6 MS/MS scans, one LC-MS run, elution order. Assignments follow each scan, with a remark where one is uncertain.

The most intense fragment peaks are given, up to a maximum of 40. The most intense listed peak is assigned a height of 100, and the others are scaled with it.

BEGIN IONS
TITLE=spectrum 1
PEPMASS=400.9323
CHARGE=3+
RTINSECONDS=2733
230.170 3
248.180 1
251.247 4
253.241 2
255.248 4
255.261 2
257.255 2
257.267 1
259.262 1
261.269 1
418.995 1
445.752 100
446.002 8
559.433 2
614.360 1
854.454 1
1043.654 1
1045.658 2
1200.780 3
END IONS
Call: [TMT6plex]-K[TMT6plex]PLAGTR - 0.55; alternatively something unlisted - 0.45
Fragment annotation: 230.170 [whole tag], 559.433 [a1], 614.360 [y6], 1200.780 [parent]

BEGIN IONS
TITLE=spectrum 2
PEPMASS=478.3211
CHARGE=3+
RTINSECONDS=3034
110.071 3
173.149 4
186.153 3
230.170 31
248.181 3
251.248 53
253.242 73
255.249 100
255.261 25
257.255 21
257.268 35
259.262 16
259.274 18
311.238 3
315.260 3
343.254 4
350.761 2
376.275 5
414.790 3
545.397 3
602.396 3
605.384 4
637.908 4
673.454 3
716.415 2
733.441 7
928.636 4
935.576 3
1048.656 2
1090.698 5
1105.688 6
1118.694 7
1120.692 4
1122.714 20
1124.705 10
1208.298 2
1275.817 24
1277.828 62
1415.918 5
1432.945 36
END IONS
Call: [TMT6plex]-LK[TMT6plex]GASAAK[TMT6plex] - 0.65; alternatively something unlisted - 0.35
Fragment annotation: 230.170 [whole tag], 315.260 [a1], 343.254 [b1], 350.761 [b2^2], 376.275 [y1], 414.790 [b4^2], 605.384 [y4], 716.415 [y6-NH3], 733.441 [y6], 1090.698 [y7], 1432.945 [parent]

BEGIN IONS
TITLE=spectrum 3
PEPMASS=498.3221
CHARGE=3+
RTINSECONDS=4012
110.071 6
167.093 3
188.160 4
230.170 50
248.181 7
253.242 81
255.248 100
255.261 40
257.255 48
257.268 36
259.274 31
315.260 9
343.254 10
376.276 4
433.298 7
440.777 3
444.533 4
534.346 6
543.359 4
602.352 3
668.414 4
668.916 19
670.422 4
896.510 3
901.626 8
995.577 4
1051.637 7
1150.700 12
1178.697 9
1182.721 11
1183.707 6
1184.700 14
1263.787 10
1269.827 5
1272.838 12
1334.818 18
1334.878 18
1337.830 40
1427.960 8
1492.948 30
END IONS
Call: [TMT6plex]-LVC[Carbamidomethyl]K[TMT6plex]TGK[TMT6plex] - 0.90
Elemental formula: C58[13C]12H124N13[15N]3O16S | Matched intensity: 20% | Bond coverage: 6 of 6 | Protein match: Fatty acid-binding protein, liver-type (A0A3Q2GN34) | Residues: 90-96
Fragment annotation: 230.170 [whole tag], 315.260 [a1], 343.254 [b1], 376.276 [y1], 433.298 [y2], 534.346 [y3], 602.352 [b3], 1051.637 [y5], 1150.700 [y6], 1492.948 [parent]

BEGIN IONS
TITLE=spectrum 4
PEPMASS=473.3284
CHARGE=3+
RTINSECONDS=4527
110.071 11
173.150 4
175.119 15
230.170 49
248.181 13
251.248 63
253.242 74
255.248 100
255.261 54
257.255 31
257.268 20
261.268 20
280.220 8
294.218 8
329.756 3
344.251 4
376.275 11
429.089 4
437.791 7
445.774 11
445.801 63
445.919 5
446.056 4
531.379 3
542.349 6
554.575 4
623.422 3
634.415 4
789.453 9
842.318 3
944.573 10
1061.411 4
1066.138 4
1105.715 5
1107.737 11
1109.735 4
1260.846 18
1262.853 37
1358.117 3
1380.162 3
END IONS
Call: unidentified

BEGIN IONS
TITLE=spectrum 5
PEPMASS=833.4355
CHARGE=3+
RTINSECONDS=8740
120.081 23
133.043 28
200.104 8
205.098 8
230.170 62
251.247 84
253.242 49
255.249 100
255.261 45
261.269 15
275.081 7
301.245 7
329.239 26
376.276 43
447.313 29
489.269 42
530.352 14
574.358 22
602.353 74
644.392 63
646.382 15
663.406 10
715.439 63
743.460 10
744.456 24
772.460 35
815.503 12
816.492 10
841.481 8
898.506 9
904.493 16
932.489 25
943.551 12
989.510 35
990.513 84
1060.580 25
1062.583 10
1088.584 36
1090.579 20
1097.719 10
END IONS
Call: unidentified

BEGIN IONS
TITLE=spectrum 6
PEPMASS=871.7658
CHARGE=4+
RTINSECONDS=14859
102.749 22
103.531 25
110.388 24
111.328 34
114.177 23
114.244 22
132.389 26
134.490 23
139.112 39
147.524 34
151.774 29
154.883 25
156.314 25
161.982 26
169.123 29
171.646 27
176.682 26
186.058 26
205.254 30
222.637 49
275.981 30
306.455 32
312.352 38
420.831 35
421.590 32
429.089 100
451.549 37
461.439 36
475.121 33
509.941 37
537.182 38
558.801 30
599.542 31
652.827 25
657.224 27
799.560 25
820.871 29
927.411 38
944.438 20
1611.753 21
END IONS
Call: unknown

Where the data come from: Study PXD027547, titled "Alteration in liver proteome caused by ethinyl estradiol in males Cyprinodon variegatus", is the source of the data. Species of origin: Cyprinodon variegatus. Sample conditions: run type: fraction series; material: liver; sex: male; TMT mix: 5 ethinyl estradiol 100 ng/L pools and 5 solvent control (DMSO) pools; time: 7 days exposure. Proteins were digested with trypsin. For these measurements the instrument was LTQ Orbitrap Elite.